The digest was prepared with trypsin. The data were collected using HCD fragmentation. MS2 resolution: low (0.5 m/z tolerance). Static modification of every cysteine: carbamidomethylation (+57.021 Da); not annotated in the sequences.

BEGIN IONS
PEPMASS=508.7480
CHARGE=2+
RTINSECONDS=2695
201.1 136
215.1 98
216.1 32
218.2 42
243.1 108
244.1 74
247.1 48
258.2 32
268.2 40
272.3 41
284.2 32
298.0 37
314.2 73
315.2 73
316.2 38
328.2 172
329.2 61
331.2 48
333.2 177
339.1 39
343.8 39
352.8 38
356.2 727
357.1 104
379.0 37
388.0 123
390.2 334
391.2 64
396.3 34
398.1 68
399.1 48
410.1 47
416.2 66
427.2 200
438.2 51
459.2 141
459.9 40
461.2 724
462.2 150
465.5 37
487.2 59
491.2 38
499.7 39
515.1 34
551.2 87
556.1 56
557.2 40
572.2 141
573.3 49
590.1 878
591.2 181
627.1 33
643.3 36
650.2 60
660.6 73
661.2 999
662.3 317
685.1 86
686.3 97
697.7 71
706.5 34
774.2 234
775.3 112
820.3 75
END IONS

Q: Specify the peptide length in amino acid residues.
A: 9 residues.

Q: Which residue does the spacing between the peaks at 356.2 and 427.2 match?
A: The difference is 71.0, which corresponds to alanine (A), residue mass 71.0.

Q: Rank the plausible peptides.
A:
* (pyro)-QMLAEAGWK [near certain, 99%]

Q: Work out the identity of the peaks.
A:
mz,ion
333.2,y2
390.2,y3
461.2,y4
590.1,y5
661.2,y6
388.0,y7(2+)
243.1,b2
356.2,b3
427.2,b4
572.2,y5-H2O
643.3,y6-H2O
339.1,b3-NH3
410.1,b4-NH3
215.1,a2
328.2,a3
357.1,b3+i
391.2,y3+i
462.2,y4+i
591.2,y5+i
662.3,y6+i

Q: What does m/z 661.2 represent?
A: The identity of the m/z 661.2 peak is y6: the last 6 residues (AEAGWK), charge 1+.

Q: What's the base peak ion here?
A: At m/z 661.2: y6, corresponding to the last 6 residues (AEAGWK), charge 1+.